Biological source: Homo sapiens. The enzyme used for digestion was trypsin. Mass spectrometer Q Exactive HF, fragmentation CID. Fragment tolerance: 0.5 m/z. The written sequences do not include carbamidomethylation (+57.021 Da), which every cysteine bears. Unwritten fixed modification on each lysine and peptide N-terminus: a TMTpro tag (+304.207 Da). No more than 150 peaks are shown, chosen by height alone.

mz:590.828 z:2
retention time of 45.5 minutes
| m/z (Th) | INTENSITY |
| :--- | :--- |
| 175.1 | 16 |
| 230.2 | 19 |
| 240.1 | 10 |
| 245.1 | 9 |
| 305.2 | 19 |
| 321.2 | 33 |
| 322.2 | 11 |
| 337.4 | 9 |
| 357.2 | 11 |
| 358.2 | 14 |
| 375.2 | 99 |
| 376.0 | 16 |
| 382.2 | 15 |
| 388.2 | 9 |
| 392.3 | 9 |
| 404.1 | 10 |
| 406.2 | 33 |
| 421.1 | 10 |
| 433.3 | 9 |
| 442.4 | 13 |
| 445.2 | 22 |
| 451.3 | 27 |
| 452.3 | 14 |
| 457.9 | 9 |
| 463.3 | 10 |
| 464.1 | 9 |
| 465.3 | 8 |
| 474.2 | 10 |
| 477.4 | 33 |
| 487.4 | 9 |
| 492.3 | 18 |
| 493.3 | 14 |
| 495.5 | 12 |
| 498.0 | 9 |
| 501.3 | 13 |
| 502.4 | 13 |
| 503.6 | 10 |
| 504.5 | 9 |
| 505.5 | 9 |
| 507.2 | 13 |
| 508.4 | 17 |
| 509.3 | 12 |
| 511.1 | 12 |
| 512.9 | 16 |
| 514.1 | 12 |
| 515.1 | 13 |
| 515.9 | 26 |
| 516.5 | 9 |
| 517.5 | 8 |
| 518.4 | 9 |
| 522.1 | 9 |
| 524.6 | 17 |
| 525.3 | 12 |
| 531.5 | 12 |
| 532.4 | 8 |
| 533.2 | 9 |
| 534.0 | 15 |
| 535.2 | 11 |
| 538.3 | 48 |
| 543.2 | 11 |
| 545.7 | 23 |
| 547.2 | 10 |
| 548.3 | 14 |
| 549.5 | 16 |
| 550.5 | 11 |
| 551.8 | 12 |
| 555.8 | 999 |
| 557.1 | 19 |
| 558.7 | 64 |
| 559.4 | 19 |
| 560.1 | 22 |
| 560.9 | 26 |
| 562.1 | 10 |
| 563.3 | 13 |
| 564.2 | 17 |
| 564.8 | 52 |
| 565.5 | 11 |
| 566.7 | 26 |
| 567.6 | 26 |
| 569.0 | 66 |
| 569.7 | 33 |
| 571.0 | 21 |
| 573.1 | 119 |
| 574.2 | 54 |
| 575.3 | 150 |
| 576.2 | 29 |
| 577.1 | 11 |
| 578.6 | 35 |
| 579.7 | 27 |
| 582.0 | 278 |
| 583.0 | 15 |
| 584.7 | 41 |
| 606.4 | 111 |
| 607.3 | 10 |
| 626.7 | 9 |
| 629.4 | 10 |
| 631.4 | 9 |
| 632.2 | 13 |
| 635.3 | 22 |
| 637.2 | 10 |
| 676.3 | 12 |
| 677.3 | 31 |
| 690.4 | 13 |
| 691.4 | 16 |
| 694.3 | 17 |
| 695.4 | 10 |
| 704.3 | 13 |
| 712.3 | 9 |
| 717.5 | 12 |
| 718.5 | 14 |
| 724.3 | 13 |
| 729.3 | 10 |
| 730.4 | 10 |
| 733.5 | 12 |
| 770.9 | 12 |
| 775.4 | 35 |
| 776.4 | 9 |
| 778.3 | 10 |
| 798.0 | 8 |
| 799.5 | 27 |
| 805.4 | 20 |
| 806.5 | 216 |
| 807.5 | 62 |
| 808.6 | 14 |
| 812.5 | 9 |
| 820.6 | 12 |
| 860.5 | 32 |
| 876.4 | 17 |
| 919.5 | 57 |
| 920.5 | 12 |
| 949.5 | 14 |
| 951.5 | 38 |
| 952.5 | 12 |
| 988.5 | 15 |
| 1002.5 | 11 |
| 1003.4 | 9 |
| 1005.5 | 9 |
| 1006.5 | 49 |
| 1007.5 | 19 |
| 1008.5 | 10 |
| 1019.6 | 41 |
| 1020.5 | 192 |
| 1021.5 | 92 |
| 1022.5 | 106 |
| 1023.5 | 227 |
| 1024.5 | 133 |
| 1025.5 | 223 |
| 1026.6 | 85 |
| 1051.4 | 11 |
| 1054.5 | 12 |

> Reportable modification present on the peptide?
No, none to report.

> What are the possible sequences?
TAEAELSR - 99%

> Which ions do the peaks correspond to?
y3 at 375.2, y5 at 575.3, y7 at 775.4, b1 at 406.2, b2 at 477.4, b3 at 606.4, b4 at 677.3, b5 at 806.5, b6 at 919.5, b7 at 1006.5, prec-H2O++ at 582.0, y3 M+1 at 376.0, y5 M+1 at 576.2, b3 M+1 at 607.3, y7 M+1 at 776.4, b5 M+1 at 807.5, b6 M+1 at 920.5, b7 M+1 at 1007.5